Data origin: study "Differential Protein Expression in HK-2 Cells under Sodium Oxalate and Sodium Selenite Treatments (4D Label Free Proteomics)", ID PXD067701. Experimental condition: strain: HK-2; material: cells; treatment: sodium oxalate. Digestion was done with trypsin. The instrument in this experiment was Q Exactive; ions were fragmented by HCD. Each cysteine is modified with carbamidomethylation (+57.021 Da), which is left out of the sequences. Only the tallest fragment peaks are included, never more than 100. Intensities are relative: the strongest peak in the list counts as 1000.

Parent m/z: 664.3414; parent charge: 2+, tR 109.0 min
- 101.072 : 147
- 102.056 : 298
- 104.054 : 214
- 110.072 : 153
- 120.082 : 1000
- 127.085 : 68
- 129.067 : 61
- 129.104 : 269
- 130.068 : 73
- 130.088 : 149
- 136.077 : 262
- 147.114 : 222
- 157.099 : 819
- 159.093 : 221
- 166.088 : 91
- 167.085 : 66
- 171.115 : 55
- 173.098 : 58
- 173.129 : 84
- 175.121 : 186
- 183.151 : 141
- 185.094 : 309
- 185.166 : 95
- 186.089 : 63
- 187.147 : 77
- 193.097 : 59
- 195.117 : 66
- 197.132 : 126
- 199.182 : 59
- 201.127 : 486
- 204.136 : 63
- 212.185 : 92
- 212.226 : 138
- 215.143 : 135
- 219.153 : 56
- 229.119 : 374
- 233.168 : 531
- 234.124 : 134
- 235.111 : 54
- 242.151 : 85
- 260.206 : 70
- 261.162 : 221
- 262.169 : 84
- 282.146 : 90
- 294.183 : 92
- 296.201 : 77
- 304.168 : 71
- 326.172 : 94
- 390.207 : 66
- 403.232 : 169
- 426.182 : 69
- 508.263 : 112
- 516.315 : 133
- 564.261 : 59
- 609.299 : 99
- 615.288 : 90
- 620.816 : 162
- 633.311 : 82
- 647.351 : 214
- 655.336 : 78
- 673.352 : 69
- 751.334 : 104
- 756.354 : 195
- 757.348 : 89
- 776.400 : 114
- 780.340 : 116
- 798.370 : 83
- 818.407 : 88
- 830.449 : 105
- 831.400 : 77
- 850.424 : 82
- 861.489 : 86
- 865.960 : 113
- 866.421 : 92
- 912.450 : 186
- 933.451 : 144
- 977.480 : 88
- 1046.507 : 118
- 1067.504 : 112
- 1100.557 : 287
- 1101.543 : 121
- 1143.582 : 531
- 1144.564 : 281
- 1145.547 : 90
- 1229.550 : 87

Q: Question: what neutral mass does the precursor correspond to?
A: The neutral mass is 1326.668 Da, from (m/z − 1.00728) × 2.

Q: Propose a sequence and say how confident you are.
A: SPPIDYFDVFK (secure, 99%)

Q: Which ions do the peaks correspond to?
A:
120.082,immonium F
129.104,y1-H2O
130.088,y1-NH3
136.077,immonium Y
147.114,y1
157.099,a2
167.085,b2-H2O
185.094,b2
282.146,b3
294.183,y2
326.172,internal PID
620.816,y10 2+
655.336,y5
751.334,internal PIDYFD
818.407,y6
933.451,y7
1046.507,y8
1143.582,y9

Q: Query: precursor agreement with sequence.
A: The calculated m/z comes out at 664.3321, for an error of +14.0 ppm.

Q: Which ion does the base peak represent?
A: The signal at m/z 120.082 is annotated immonium F: the immonium ion of phenylalanine.

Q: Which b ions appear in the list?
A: b2 and b3.

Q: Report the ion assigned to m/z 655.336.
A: m/z 655.336 is labelled y5, which refers to the last 5 residues (FDVFK), charge 1+.